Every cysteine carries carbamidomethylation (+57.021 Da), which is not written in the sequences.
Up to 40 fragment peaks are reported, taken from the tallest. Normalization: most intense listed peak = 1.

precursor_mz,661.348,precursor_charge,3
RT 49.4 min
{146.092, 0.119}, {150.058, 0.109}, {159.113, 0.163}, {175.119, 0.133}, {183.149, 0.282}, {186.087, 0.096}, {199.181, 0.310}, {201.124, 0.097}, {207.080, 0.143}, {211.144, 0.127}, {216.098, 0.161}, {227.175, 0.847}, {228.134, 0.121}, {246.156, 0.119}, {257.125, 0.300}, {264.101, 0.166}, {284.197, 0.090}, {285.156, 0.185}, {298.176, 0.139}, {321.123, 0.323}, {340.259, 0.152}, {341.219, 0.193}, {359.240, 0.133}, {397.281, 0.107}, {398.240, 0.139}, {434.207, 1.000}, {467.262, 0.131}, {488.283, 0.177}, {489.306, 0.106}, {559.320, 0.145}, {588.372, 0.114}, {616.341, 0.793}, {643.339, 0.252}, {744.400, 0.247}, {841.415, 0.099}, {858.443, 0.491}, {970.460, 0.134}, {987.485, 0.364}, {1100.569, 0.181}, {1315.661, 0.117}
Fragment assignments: 175.119 (y1), 246.156 (y2), 257.125 (b3), 298.176 (internal-PIS), 359.240 (y3), 467.262 (b5), 488.283 (y4), 559.320 (y5), 616.341 (y6), 744.400 (y7), 841.415 (y8-NH3), 858.443 (y8), 970.460 (y9-NH3), 987.485 (y9), 1100.569 (y10), 1315.661 (y12)
Likeliest peptide: AGQPISLSQLENQGAELAR
ID confidence: secure, 99%
Not ruled out: n/a
Elemental formula: C83H140N26O30; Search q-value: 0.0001; From protein: Photosystem I assembly protein Ycf4 (ycf4, P72705); Protein's organism: Synechocystis sp.; Order taken from the database: A1-Q3, P4-I5, S6-L7, S8-Q9

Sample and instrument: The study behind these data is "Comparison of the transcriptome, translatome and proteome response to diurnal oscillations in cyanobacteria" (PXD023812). Taxon: Synechocystis sp. PCC 6803 substr. GT-I. Sample conditions: strain: PCC 6803 substrain GT-I; material: cells; medium: BG-11; setting: turbidostat photobioreactor, artificial day-night light regime, 7% CO2. Digest: trypsin. Recorded with HCD fragmentation (instrument: Q Exactive HF).